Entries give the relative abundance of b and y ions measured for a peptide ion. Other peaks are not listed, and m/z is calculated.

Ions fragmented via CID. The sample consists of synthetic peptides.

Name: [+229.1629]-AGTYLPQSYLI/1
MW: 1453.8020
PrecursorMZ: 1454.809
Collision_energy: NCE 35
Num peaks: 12
459.276 8 b3
622.340 39 b4
623.340 2 y5
720.393 14 y6
735.424 100 b5
832.477 2 b6
833.477 4 y7
960.535 17 b7
1047.567 20 b8
1154.609 1 y10
1210.631 40 b9
1323.715 81 b10

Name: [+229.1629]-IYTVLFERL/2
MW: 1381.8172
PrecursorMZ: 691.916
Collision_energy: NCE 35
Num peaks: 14
288.203 20 y2
343.254 40 b1
506.318 20 b2
564.314 13 y4
607.365 27 b3
626.369 93 b8++
677.398 20 y5
706.434 47 b4
776.466 13 y6
819.518 87 b5
877.514 33 y7
966.586 27 b6
1040.578 100 y8
1095.629 40 b7

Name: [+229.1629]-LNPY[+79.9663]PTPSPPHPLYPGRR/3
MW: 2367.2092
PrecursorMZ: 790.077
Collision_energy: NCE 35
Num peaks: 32
331.220 4 y2
343.254 14 b1
381.224 1 y6++
388.242 2 y3
429.751 28 y7++
457.297 59 b2
485.294 39 y4
546.807 8 y9++
554.350 8 b3
595.333 100 y10++
648.358 29 y5
737.899 47 y13++
755.868 55 b11++
761.442 33 y6
797.380 10 b4
804.395 12 b12++
858.494 35 y7
860.937 29 b13++
894.432 5 b5
907.941 26 y15++
942.468 76 b14++
956.467 59 y16++
995.480 16 b6
1013.488 12 y17++
1019.505 6 b16++
1092.533 5 b7
1097.556 36 b17++
1179.565 12 b8
1189.659 6 y10
1276.691 2 y11
1373.744 2 y12
1510.729 7 b11

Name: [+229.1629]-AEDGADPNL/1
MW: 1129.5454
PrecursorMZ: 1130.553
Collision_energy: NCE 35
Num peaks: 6
430.250 2 b2
545.277 16 b3
602.298 1 b4
673.335 4 b5
788.362 100 b6
999.458 3 b8

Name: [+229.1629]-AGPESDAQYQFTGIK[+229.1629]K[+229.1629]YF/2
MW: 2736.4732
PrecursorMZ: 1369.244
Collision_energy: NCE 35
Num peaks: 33
584.324 17 b4
671.356 7 b5
686.407 13 y3
786.383 100 b6
795.476 2 y9++
857.420 14 b7
877.008 3 y10++
941.037 3 y11++
976.556 30 y12++
985.479 38 b8
1026.544 10 b15++
1034.069 4 y13++
1043.665 49 y4
1077.585 13 y14++
1142.107 2 y15++
1148.542 22 b9
1156.749 9 y5
1190.633 27 y16++
1205.173 77 b16++
1213.771 50 y6
1219.144 24 y17++
1276.601 31 b10
1286.704 61 b17++
1314.819 39 y7
1423.669 16 b11
1461.887 38 y8
1524.717 14 b12
1581.738 11 b13
1589.946 26 y9
1694.822 17 b14
1753.009 28 y10
1881.068 8 y11
1952.105 57 y12

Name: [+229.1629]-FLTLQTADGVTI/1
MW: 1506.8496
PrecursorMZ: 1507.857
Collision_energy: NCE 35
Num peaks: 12
490.323 7 b2
591.370 13 b3
676.351 2 y7
704.454 14 b4
804.410 4 y8
832.513 34 b5
933.561 21 b6
1004.598 16 b7
1119.625 92 b8
1176.646 45 b9
1275.715 100 b10
1376.762 25 b11

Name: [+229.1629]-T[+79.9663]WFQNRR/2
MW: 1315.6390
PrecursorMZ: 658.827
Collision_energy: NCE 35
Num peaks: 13
287.164 1 y4++
331.220 3 y2
411.184 12 b1
445.263 1 y3
453.738 3 y6++
571.771 6 b6++
573.322 100 y4
720.390 5 y5
744.332 2 b3
872.391 3 b4
906.469 22 y6
986.433 3 b5
1142.535 7 b6

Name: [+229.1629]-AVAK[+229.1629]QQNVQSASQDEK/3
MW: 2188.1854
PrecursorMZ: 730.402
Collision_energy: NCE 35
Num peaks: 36
276.155 6 y2
301.207 4 b1
382.675 3 y7++
391.182 4 y3
400.276 5 b2
414.789 5 b4++
471.313 8 b3
478.818 9 b5++
496.238 2 y9++
519.241 3 y4
542.848 10 b6++
553.260 2 y10++
599.869 23 b7++
606.273 13 y5
617.289 8 y11++
649.403 41 b8++
677.310 16 y6
681.318 14 y12++
713.433 96 b9++
756.949 26 b10++
764.342 9 y7
792.467 26 b11++
828.571 6 b4
835.983 15 b12++
859.947 9 y13++
892.401 10 y8
895.466 4 y14++
900.012 9 b13++
945.000 9 y15++
956.629 4 b5
957.526 100 b14++
991.469 1 y9
1022.047 26 b15++
1084.688 2 b6
1105.512 1 y10
1297.799 1 b8

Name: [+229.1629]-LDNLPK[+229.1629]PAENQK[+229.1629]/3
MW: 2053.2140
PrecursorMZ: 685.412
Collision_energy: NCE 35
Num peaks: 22
343.254 10 b1
376.276 13 y1
458.281 74 b2
504.334 10 y2
570.363 100 b6++
572.324 43 b3
618.377 29 y3
636.887 7 y7++
654.408 22 b8++
718.929 30 b9++
741.956 24 y9++
747.420 12 y4
775.951 17 b10++
782.461 3 b5
798.977 100 y10++
818.457 7 y5
839.980 10 b11++
856.491 31 y11++
915.510 85 y6
1139.719 6 b6
1272.768 1 y7
1369.820 4 y8